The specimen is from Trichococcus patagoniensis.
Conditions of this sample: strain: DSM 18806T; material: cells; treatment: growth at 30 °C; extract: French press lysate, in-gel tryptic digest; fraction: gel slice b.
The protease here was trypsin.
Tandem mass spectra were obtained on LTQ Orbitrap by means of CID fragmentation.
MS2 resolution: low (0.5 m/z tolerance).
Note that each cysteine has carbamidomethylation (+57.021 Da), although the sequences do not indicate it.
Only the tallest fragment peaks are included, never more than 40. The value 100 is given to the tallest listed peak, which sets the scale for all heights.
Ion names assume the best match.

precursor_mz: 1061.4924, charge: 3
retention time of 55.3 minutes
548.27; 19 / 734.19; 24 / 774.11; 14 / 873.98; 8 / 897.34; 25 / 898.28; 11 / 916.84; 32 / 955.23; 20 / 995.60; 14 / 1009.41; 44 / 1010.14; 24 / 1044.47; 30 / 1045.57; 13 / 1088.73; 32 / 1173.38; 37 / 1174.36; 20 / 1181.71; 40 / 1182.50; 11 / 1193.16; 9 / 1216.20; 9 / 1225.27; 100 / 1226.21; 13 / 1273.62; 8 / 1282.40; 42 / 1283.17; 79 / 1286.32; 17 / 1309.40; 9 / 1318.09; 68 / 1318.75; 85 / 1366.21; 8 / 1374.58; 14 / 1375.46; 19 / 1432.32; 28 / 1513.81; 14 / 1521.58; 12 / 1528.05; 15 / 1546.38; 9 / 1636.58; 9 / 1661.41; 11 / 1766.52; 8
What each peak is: 548.27 = y4 or b5 | 734.19 = y6 or b7 | 774.11 = y12++ | 897.34 = y7 | 898.28 = y7 isotope | 916.84 = y24+++ | 955.23 = y25+++ | 995.60 = y16++ | 1009.41 = y26+++ | 1044.47 = y8 | 1045.57 = y8 isotope | 1088.73 = y18++ | 1173.38 = y9 | 1174.36 = y9 isotope | 1181.71 = y20++ | 1193.16 = b12 | 1216.20 = b22-H2O++ or y21-H2O++ | 1225.27 = y21++ or b22++ | 1273.62 = y22-H2O++ | 1282.40 = y22++ | 1286.32 = y10 | 1318.09 = y23++ or b24++ | 1374.58 = y24++ or b25++ | 1432.32 = y25++ | 1513.81 = y26++ | 1521.58 = b15 | 1546.38 = y12 | 1636.58 = b16 | 1661.41 = y13
Best candidate: GVYDLADSGEGEKTVDEMIEFYADLCKK
Certainty: firm
Precursor error: +2.6 ppm
Backbone bonds with an ion: 13 of 27
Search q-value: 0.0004
Stretches of unproven order: G1-V2, L5-A6, D7-S8, G9-E10, G11-E12, K13-V15, E17-M18, Y22-K28